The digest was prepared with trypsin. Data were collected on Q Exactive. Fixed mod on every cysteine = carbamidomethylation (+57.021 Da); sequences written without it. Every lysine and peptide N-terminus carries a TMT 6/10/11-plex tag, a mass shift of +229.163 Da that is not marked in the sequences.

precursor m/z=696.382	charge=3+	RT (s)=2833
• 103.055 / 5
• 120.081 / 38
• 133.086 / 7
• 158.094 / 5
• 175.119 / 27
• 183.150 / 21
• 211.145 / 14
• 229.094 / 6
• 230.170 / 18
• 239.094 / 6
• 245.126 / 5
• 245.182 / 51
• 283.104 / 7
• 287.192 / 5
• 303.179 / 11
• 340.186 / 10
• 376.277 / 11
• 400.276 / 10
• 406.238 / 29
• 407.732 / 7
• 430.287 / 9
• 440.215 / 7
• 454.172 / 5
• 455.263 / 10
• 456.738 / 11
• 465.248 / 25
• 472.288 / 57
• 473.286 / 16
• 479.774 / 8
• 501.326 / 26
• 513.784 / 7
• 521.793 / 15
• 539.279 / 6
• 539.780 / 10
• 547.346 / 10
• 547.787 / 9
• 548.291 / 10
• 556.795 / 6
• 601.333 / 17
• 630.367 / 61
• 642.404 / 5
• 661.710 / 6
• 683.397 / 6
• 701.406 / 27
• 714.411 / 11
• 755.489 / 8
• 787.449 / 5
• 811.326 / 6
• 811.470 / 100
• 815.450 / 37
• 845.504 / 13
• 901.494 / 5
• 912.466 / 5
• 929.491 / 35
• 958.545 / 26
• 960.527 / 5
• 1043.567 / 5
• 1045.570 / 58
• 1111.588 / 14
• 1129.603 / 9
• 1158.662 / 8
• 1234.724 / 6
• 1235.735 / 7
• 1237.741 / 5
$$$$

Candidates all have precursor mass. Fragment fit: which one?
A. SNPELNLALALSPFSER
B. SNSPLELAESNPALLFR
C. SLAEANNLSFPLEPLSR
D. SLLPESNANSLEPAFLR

C

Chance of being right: 99%
Labelled peaks: y(1) = 175.12; y(4) = 472.29; y(5) = 601.33; y(6) = 714.41; y(7) = 811.47; y(7)^2 = 406.24; y(8) = 958.55; y(8)^2 = 479.77; y(9) = 1045.57; y(10) = 1158.66; b(2) = 430.29; b(3) = 501.33; b(4) = 630.37; b(5) = 701.41; b(6) = 815.45; b(7) = 929.49; b(9) = 1129.60; y(1)-17 = 158.09; y(2)-17 = 245.13; y(4)-17 = 455.26; b(5)-18 = 683.40; b(7)-17 = 912.47; b(9)-18 = 1111.59; a(6) = 787.45; a(7) = 901.49; internal PL-28 = 183.15; internal PL = 211.15; internal NN = 229.09; internal PLE = 340.19; imm(F) = 120.08; intact tag = 230.17